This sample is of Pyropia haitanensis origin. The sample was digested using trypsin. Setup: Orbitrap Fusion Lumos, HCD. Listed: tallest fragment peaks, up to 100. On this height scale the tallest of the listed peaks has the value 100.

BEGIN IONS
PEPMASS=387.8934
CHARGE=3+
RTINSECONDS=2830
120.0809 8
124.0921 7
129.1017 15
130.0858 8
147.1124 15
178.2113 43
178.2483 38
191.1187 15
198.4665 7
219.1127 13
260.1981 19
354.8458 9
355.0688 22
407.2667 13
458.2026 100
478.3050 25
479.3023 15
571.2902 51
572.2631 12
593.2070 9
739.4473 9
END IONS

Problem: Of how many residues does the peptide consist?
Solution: The peptide is 10 residues long.

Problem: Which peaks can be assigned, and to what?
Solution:
* 147.1124 = y1
* 260.1981 = y2
* 407.2667 = y3
* 478.3050 = y4
* 458.2026 = b4
* 571.2902 = b5
* 129.1017 = y1-H2O
* 130.0858 = y1-NH3
* 191.1187 = int(AF-CO)
* 219.1127 = int(AF)
* 120.0809 = imm. F

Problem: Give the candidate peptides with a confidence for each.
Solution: {"DRADLIAFLK": "99%"}

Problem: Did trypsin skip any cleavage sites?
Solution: 1 skipped, after R2.